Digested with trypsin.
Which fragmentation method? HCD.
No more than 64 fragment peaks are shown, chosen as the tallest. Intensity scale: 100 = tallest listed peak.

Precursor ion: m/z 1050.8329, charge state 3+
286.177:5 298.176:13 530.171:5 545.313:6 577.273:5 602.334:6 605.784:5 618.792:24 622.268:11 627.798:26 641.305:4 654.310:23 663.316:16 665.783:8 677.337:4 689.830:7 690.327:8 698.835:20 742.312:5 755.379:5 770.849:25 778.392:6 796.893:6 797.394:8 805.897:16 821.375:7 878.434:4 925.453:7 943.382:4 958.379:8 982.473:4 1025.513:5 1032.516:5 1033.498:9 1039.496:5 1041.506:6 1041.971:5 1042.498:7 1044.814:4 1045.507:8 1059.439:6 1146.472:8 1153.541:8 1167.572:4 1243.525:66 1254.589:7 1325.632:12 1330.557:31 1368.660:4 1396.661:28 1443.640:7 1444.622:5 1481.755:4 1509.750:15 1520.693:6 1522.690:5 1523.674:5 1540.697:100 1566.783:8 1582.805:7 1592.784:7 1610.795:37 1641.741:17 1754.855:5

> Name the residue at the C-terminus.
Lysine, i.e. K.

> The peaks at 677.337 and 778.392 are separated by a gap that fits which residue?
Delta = 101.055; match: threonine (T) (residue mass 101.048).

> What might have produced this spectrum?
RPEFFTFGGNTAALTPLSPSTSENC(cam)SAYK
Confidence: almost certain
Lower-ranked matches: none close

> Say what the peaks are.
int ALT at 286.177 | int PLS at 298.176 | b10^2 at 577.273 | b11-18^2 at 618.792 | y11^2 at 622.268 | b11^2 at 627.798 | b12-18^2 at 654.310 | b12^2 at 663.316 | y12^2 at 665.783 | b5 at 677.337 | b13-18^2 at 689.830 | b13-17^2 at 690.327 | b13^2 at 698.835 | y6 at 742.312 | b14^2 at 755.379 | y14^2 at 770.849 | b6 at 778.392 | b15-18^2 at 796.893 | b15-17^2 at 797.394 | b15^2 at 805.897 | y15^2 at 821.375 | b7 at 925.453 | b8 at 982.473 | b9 at 1039.496 | y9 at 1059.439 | y10 at 1146.472 | b10 at 1153.541 | y11 at 1243.525 | b11 at 1254.589 | b12 at 1325.632 | y12 at 1330.557 | a13 at 1368.660 | b13 at 1396.661 | y13 at 1443.640 | a14 at 1481.755 | b14 at 1509.750 | y14-18 at 1522.690 | y14-17 at 1523.674 | y14 at 1540.697 | a15 at 1582.805 | b15-18 at 1592.784 | b15 at 1610.795 | y15 at 1641.741

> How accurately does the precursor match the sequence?
The mass error is +0.1 ppm, as the calculated m/z is 1050.8327.

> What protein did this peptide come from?
Trafficking protein particle complex 8 (Trappc8, A0A286YCX6), residues 954 to 982.

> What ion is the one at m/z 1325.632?
m/z: 1325.632 | Ion: b12 | Description: the first 12 residues (RPEFFTFGGNTA), charge 1+